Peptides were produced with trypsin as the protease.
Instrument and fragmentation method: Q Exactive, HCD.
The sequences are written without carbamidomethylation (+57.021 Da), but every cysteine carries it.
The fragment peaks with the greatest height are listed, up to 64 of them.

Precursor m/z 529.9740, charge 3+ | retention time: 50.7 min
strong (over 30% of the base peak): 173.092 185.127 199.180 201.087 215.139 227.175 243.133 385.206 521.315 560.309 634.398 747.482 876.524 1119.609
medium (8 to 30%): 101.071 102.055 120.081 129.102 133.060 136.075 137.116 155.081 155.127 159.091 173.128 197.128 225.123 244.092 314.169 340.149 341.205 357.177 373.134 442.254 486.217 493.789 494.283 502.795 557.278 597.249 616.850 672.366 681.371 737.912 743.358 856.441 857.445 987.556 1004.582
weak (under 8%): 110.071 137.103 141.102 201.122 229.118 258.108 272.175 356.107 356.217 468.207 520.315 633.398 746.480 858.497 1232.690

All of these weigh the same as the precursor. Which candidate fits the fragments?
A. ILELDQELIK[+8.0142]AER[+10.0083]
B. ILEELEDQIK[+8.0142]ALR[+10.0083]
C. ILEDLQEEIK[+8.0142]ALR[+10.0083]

Choice A (ILELDQELIK[+8.0142]AER[+10.0083]).

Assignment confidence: high, 99%
Assigned peaks:
185.127 → y1
314.169 → y2
385.206 → y3
521.315 → y4
634.398 → y5
747.482 → y6
876.524 → y7
1004.582 → y8
502.795 → y8^2+
1119.609 → y9
560.309 → y9^2+
1232.690 → y10
616.850 → y10^2+
681.371 → y11^2+
737.912 → y12^2+
227.175 → b2
356.217 → b3
987.556 → y8-NH3
493.789 → y8-H2O^2+
494.283 → y8-NH3^2+
672.366 → y11-H2O^2+
199.180 → a2
173.092 → int. AE-CO
201.087 → int. AE
201.122 → int. LD-CO
215.139 → int. LE-CO
225.123 → int. LE-H2O
229.118 → int. LD
243.133 → int. LE
244.092 → int. DQ
258.108 → int. QE
357.177 → int. LDQ
373.134 → int. DQE
486.217 → int. ELDQ
101.071 → imm(Q)
102.055 → imm(E)